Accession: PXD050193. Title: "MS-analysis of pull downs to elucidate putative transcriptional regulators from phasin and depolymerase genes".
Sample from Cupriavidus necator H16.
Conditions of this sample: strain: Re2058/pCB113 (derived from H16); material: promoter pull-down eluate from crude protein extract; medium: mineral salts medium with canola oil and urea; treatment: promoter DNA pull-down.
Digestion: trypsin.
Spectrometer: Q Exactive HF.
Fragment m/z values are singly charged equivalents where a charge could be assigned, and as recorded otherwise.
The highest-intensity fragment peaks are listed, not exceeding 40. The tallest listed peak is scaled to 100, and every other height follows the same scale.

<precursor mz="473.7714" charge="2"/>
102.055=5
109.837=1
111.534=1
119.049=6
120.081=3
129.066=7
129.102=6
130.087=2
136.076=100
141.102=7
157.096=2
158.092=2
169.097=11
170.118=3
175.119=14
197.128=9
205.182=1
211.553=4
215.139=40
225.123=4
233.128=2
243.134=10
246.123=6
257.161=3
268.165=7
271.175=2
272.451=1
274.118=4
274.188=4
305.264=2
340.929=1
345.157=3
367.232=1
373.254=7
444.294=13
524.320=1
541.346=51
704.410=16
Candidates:
  EIYPAVVR | 99%
PTMs: none
Formula: C44H71N11O12
Theoretical neutral mass: 945.5284 Da
Bonds covered: 6 of 7
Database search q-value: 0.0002
Protein's organism: Cupriavidus necator
Matched peaks: [(102.06, "a1+"), (136.08, "Y immonium"), (141.10, "internal-PA-CO"), (158.09, "y1-NH3+"), (169.10, "internal-PA"), (175.12, "y1+"), (215.14, "a2+"), (225.12, "b2-H2O+"), (243.13, "b2+"), (257.16, "y2-NH3+"), (268.17, "internal-PAV"), (271.18, "y5++"), (274.19, "y2+"), (367.23, "internal-PAVV"), (373.25, "y3+"), (444.29, "y4+"), (524.32, "y5-NH3+"), (541.35, "y5+"), (704.41, "y6+")]